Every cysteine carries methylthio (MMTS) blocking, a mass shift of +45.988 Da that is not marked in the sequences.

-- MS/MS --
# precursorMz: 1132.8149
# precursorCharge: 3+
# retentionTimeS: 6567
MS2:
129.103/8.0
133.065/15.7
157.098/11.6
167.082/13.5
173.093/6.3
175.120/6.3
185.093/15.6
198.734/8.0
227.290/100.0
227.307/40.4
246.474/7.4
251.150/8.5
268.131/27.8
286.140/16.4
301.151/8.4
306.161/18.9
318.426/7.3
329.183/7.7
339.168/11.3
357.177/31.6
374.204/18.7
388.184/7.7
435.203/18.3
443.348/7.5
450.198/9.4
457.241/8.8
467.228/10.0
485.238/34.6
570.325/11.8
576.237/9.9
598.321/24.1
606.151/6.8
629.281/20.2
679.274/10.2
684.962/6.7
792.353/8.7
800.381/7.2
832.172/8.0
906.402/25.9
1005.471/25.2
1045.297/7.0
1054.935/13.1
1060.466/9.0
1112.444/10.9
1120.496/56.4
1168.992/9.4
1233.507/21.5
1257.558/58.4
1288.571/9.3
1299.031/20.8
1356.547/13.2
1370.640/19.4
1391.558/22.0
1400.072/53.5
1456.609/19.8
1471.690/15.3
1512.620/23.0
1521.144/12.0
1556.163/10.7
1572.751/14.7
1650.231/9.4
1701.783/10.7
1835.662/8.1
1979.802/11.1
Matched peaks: 175.120: y1 +R, 306.161: y2 +M, 435.203: y3 +E, 679.274: y5 +ED, 792.353: y6 +I, 906.402: y7 +N, 1005.471: y8 +V, 1120.496: y9 +D, 1257.558: y10 +H, 629.281: y10 2+, 1370.640: y11 +L, 1471.690: y12 +T, 1701.783: y14 +ET, 1054.935: y17 2+ +ECE, 1112.444: y18 2+ +D, 1168.992: y19 2+ +I, 1233.507: y20 2+ +E, 1299.031: y21 2+ +M, 1356.547: y22 2+ +D, 1400.072: y23 2+ +S, 1456.609: y24 2+ +L, 1556.163: y26 2+ +AQ, 185.093: b2 +PS, 286.140: b3 +T, 357.177: b4 +A, 485.238: b5 +Q, 598.321: b6 +L, 800.381: b8 +SD, 1060.466: b10 +ME, 1288.571: b12 +ID, 1391.558: y23-NH3 2+, 167.082: b2-H2O, 268.131: b3-H2O, 339.168: b4-H2O, 467.228: b5-H2O, 157.098: a2, 329.183: a4, 457.241: a5, 570.325: a6, 173.093: internal-TA, 251.150: internal-LH, 301.151: internal-TAQ, 388.184: internal-STAQ
Candidate: PSTAQLSDMEIDECEETTLHDVNIEDEMR, probability 99%
Mods: only the fixed ones | Chemical formula: C136H218N36O57S4 | Calculated monoisotopic mass: 3395.4149 Da | Error: +2.3 ppm | Cleavages seen: 23 of 28 | Neutral mass: 3395.423 Da | Order taken from the database: P1-S2, E13-E15, E16-T17, E25-D26

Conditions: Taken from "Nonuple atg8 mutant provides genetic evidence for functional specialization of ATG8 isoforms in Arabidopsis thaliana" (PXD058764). Species of origin: Arabidopsis thaliana. Sample conditions: strain: Col-0; material: seedlings, 7-day-old; extract: streptavidin pull-down of biotinylated proteins, on-bead trypsin digest. The sample was digested using trypsin. Spectra were acquired by HCD fragmentation; the instrument was Orbitrap Exploris 480.